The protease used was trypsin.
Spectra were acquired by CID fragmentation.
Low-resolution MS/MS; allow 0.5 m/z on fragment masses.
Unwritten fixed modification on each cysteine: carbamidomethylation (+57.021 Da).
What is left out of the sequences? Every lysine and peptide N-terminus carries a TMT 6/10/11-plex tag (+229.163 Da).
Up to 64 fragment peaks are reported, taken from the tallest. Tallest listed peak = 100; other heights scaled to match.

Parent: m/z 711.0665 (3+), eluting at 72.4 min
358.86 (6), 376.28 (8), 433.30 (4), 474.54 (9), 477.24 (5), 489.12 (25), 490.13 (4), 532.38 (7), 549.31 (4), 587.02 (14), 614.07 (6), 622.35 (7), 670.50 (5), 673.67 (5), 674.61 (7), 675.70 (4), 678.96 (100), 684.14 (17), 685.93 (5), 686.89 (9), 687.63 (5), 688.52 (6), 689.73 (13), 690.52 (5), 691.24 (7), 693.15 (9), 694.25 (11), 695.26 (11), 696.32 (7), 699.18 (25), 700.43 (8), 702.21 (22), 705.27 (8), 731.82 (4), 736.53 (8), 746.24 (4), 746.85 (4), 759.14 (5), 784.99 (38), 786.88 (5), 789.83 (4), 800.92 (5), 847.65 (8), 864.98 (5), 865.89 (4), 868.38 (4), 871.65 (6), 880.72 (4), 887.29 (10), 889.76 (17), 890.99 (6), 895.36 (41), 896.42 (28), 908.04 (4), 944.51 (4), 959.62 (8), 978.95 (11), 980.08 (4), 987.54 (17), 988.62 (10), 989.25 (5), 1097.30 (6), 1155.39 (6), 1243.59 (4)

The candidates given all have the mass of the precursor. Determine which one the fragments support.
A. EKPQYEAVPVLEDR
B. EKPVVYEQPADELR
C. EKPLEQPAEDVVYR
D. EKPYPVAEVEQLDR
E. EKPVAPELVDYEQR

It's D: EKPYPVAEVEQLDR.

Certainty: 0.99
Interpreted peaks: 489.12 (b4^2), 587.02 (b6^2), 622.35 (b7^2), 686.89 (b8^2), 688.52 (a2), 705.27 (parent-18^3), 736.53 (b9^2), 800.92 (b10^2), 864.98 (b11^2), 887.29 (y13^2), 978.95 (b13^2)